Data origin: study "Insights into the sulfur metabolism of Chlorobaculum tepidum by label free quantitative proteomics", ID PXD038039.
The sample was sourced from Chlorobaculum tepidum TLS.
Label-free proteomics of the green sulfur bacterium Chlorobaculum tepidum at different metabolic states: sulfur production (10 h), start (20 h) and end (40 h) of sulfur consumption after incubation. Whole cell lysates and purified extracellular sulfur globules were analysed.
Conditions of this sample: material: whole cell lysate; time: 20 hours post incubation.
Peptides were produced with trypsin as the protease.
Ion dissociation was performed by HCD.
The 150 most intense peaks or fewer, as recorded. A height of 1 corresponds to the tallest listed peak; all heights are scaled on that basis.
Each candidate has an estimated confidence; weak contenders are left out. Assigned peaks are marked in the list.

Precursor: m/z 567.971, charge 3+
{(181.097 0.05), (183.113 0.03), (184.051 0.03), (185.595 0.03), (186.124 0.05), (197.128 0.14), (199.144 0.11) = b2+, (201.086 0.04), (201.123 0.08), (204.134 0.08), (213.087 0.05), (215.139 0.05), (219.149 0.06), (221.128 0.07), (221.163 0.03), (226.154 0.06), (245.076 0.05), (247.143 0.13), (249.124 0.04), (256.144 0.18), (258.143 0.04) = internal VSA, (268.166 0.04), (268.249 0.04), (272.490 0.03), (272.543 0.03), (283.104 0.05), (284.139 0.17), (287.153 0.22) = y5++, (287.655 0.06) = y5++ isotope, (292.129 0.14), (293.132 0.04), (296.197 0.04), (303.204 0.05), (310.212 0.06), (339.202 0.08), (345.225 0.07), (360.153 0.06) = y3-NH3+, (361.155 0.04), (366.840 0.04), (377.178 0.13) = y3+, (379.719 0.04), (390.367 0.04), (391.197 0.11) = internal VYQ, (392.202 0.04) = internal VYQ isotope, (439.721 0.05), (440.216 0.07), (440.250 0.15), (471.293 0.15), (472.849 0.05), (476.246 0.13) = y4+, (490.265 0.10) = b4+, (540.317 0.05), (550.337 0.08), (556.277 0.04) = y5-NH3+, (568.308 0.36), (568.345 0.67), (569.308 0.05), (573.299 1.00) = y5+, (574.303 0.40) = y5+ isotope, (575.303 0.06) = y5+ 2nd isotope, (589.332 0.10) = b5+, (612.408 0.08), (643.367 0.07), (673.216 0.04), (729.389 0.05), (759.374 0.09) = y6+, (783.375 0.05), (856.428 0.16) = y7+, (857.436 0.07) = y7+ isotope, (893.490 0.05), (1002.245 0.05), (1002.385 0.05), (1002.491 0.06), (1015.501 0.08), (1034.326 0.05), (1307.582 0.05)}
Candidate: VVYQVVSAPWPVSDR (0.99)
Mods: none; Molecular formula: C79H120N20O22; Calculated mass: 1700.8886 Da; Share of listed intensity explained: 39%; Bond coverage: 8 of 14; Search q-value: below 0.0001; Species: Chlorobaculum tepidum; Residues whose order the peaks leave open: Y3-Q4, V6-A8, S13-R15